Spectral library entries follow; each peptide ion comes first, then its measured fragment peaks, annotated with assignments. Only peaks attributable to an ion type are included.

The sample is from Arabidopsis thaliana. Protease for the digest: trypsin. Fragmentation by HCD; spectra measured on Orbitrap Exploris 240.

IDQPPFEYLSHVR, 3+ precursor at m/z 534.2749
[110.072, 247] (immonium H)
[120.081, 298] (immonium F)
[136.076, 137] (immonium Y)
[175.119, 148] (y1)
[201.124, 999] (a2)
[229.119, 173] (b2)
[411.256, 39] (y3)
[498.283, 58] (y4)
[574.303, 54] (y9 2+)
[622.829, 174] (y10 2+)
[774.433, 78] (y6)
[903.488, 41] (y7)
[1147.591, 54] (y9)
How sure: 0.99

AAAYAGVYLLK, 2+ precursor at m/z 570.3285
[115.087, 654] (a2)
[129.103, 382] (y1-H2O)
[130.087, 81] (y1-NH3)
[136.076, 999] (immonium Y)
[143.082, 743] (b2)
[147.113, 173] (y1)
[157.097, 60] (internal GV)
[199.181, 242] (internal LL-CO)
[207.113, 394] (internal AY-CO)
[214.120, 415] (b3)
[227.176, 104] (internal LL)
[228.136, 54] (internal AGV)
[235.109, 195] (internal AY)
[249.160, 183] (internal YL-CO)
[260.198, 130] (y2)
[277.156, 79] (internal YL)
[306.146, 97] (internal AAY)
[320.162, 121] (internal GVY)
[349.189, 57] (a4)
[373.281, 120] (y3)
[377.184, 49] (b4)
[391.199, 74] (internal YAGV)
[433.248, 74] (internal GVYL)
[536.347, 110] (y4)
[692.438, 315] (y6)
[763.475, 483] (y7)
[926.542, 228] (y8)
[997.572, 153] (y9)
How sure: 0.99